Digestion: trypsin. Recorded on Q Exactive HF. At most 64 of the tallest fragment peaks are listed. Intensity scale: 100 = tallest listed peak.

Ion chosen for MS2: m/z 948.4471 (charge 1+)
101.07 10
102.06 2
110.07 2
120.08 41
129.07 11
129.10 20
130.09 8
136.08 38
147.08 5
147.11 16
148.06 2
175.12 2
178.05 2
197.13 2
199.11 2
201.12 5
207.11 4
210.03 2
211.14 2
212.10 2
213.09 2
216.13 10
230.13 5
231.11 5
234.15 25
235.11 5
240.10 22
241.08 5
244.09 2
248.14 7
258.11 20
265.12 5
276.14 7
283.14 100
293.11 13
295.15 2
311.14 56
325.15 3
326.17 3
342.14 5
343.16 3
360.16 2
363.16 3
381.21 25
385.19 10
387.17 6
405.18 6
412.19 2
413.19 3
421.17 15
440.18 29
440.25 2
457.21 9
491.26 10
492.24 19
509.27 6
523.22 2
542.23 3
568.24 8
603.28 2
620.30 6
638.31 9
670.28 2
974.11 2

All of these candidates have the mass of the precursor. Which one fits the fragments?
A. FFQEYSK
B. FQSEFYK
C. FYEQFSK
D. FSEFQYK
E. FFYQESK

Option C.

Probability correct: 0.99
Peaks accounted for: 147.11 (y1), 234.15 (y2), 381.21 (y3), 509.27 (y4), 638.31 (y5), 311.14 (b2), 440.18 (b3), 568.24 (b4), 129.10 (y1-H2O), 216.13 (y2-H2O), 491.26 (y4-H2O), 492.24 (y4-NH3), 620.30 (y5-H2O), 283.14 (a2), 412.19 (a3), 207.11 (internal FS-CO), 235.11 (internal FS), 248.14 (internal QF-CO), 265.12 (internal YE-CO), 276.14 (internal QF), 293.11 (internal YE), 363.16 (internal QFS), 387.17 (internal EQF-H2O), 405.18 (internal EQF), 421.17 (internal YEQ), 101.07 (imm(Q)), 102.06 (imm(E)), 120.08 (imm(F)), 136.08 (imm(Y))